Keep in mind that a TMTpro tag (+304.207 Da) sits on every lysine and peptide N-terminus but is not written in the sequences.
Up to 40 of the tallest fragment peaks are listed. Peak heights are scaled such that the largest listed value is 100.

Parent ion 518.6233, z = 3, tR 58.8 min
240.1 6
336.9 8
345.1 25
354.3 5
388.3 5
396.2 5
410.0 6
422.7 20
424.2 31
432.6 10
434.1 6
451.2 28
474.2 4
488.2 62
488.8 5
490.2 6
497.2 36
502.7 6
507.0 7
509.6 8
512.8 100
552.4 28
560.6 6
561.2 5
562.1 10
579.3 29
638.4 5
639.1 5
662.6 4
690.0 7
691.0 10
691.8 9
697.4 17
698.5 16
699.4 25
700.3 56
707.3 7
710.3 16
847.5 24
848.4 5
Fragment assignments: y1 (451.2) | y2 (579.3) | y3 (707.3) | y3^2 (354.3) | y4^2 (422.7) | b3 (710.3) | b4 (847.5) | b4^2 (424.2) | b5^2 (488.2) | b6^2 (552.4) | precursor-18^3 (512.8) | b4+i (848.4)
Best candidate: EFEHQQK
Estimated confidence: 99%
Calculated monoisotopic mass: 1552.8495 Da
Precursor mass error: -0.9 ppm
Intensity explained: 53%
Bonds covered: 4 of 6
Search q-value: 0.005
Order not shown by the fragments: E1-E3

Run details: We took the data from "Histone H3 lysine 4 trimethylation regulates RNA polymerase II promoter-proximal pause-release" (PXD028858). The material is from Mus musculus. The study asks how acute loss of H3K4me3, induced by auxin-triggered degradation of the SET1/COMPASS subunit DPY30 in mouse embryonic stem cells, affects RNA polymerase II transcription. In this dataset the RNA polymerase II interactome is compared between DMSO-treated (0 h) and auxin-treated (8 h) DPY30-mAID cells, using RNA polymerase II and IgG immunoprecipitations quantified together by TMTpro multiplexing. Experimental condition: strain: E14 embryonic stem cells, DPY30-mAID; material: cells; extract: immunoprecipitate; mixed conditions: vehicle (DMSO) 0 h and auxin 8 h; anti-RNA polymerase II and IgG control pull-downs. The sample was digested using trypsin. Instrument used: Orbitrap Fusion Lumos. Fragmentation used: CID. Fragment tolerance: 0.5 m/z.